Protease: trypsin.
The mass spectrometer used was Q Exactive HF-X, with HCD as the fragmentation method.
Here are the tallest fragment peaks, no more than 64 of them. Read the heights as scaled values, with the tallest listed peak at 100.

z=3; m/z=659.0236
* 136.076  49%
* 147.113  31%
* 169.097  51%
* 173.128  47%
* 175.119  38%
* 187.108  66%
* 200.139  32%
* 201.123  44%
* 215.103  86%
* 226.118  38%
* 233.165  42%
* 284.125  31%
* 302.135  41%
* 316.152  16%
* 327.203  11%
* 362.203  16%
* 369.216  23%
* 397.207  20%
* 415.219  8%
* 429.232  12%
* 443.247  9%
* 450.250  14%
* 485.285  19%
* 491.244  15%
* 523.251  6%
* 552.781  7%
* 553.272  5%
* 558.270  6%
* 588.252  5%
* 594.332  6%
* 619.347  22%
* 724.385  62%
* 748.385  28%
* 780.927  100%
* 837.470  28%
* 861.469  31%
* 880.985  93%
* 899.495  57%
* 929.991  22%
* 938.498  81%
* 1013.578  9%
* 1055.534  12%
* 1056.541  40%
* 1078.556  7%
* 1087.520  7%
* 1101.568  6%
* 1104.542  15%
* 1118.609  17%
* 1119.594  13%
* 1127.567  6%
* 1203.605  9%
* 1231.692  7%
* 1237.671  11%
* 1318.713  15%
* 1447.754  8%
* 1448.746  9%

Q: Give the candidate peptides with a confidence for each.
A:
1) VDSLLESLEKIEKEQSK 0.99

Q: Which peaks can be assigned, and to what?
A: y13++ (780.927); y15++ (880.985); b2+ (215.103); y16++ (938.498); a2+ (187.108); y12++ (724.385); SL-CO internal (173.128); SL internal (201.123); b3+ (302.135); y7+ (861.469); y1+ (147.113); b3-H2O+ (284.125); y14++ (837.470); y6+ (748.385); y16-NH3++ (929.991); y5+ (619.347); b4-H2O+ (397.207); y9+ (1118.609); y3+ (362.203); DSL internal (316.152); y4+ (491.244); y11+ (1318.713); DSLL internal (429.232); SLLE internal (443.247); y12+ iso1 (1448.746); b4+ (415.219); y12+ (1447.754); y10+ (1231.692); y9-NH3+ (1101.568)

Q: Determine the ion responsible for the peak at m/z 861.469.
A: Ion: y7+. m/z: 861.469. Corresponds to the last 7 residues (IEKEQSK), charge 1+.

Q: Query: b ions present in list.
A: b2, b3 and b4.